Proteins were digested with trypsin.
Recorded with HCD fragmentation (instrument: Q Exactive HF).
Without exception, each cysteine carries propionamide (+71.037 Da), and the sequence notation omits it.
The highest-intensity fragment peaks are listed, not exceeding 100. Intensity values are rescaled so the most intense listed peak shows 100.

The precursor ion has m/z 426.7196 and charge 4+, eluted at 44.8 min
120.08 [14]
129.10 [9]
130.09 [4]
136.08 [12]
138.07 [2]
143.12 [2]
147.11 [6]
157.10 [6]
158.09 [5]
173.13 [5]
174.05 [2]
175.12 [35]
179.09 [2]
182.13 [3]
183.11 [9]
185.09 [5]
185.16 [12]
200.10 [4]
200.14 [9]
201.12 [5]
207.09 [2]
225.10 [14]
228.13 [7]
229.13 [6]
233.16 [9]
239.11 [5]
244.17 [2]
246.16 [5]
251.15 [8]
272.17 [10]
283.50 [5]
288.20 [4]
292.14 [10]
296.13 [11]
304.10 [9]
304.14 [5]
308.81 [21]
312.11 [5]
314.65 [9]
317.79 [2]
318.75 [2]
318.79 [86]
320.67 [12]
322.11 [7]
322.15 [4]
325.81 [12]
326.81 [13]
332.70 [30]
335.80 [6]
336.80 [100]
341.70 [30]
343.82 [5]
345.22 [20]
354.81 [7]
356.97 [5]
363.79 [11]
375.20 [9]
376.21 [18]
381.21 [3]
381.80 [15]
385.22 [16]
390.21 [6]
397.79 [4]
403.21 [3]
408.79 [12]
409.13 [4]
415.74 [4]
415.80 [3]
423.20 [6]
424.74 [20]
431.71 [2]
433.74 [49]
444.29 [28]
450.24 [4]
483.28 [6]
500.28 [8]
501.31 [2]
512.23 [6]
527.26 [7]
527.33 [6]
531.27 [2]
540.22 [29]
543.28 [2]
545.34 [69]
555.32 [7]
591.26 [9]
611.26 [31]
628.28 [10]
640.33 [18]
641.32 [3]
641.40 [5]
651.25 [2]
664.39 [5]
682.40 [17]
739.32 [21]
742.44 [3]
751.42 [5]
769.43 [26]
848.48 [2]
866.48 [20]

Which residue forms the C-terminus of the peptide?
R = arginine.

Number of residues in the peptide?
Length: 15 residues.

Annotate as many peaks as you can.
y(1) +R (175.12), y(2) +A (246.16), y(3) +V (345.22), y(4) +V (444.29), y(5) +T (545.34), y(6) +H (682.40), y(6)(2+) (341.70), y(7) +S (769.43), y(7)(2+) (385.22), y(8) +P (866.48), y(8)(2+) (433.74), y(9)(2+) +V (483.28), b(4) (540.22), b(5) +A (611.26), b(6) +Q (739.32), y(1)-NH3 (158.09), y(2)-NH3 (229.13), y(5)-H2O (527.33), y(6)-H2O (664.39), y(6)-H2O(2+) (332.70), y(7)-H2O (751.42), y(7)-H2O(2+) (376.21), y(8)-H2O (848.48), y(8)-H2O(2+) (424.74), b(3)-H2O (409.13), a(4) (512.23), int(PS-CO) (157.10), int(TV-CO) (173.13), int(TV-H2O) (183.11), int(PS) (185.09), int(AQ) (200.10), int(QV-CO) (200.14), int(TV) (201.12), int(SH-H2O) (207.09), int(SH) (225.10), int(QV) (228.13), int(HT) (239.11), int(HL) (251.15), int(PSH-H2O) (304.14), int(CH) (312.11), int(PSH) (322.15), int(PSHT) (423.20), int(HLAQ) (450.24)

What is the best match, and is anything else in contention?
* DCHLAQVPSHTVVAR (0.90)